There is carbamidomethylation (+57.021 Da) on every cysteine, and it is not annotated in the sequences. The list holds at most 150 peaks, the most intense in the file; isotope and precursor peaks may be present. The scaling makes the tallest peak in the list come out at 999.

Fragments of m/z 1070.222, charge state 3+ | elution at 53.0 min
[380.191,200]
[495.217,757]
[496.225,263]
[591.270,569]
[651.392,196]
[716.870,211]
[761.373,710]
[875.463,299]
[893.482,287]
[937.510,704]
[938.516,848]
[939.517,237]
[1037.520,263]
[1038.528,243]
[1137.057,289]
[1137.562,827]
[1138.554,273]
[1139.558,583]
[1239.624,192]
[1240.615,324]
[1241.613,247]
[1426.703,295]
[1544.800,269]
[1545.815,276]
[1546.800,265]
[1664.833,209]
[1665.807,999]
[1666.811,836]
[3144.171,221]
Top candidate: GRPVAGIGQTPPGQDIPAAWTTYLAVSDVDR, weak, 60%; alternatively none of these, weak, 40%
Measured neutral mass: 3207.644 Da
Interpreted peaks: 591.270 y5, 761.373 y7, 1037.520 y9, 1239.624 y11, 1664.833 y15, 651.392 b7, 937.510 b10, 1544.800 b16, 380.191 internal-PPGQ, 495.217 internal-PPGQD, 496.225 internal-PPGQD isotope, 1038.528 y9 isotope, 1545.815 b16 isotope

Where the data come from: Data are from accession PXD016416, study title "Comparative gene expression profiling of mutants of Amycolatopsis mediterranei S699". This sample is of Amycolatopsis mediterranei S699 origin. The sample: material: cells. Proteolysis was carried out with trypsin. Instrument for these spectra: Q Exactive.